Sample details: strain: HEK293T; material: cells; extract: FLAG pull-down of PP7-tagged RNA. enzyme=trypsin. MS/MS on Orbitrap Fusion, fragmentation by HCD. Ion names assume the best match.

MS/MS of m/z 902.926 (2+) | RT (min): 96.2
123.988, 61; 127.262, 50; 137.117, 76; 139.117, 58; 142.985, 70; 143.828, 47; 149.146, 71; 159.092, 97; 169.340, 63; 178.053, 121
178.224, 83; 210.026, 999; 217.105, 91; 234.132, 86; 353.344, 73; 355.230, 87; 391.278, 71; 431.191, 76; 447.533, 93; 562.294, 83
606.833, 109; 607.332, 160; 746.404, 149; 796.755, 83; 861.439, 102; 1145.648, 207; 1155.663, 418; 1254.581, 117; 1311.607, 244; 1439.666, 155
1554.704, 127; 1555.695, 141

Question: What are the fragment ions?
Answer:
b2-NH3	234.132
y3	355.230
y6	746.404
y7	861.439
y10	1254.581
y11	1311.607
y12	1439.666
y13	1554.704
y13 iso1	1555.695

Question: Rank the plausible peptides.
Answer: NK(+8.01)DQGTYEDYVEGLR(+10.01)
Estimated confidence: 0.99

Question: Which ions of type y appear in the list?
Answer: y3, y6, y7, y10, y11, y12 and y13.

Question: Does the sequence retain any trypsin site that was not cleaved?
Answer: No missed cleavages.

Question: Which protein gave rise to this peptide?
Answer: Myosin light polypeptide 6 (MYL6, P60660), residues 80 to 94.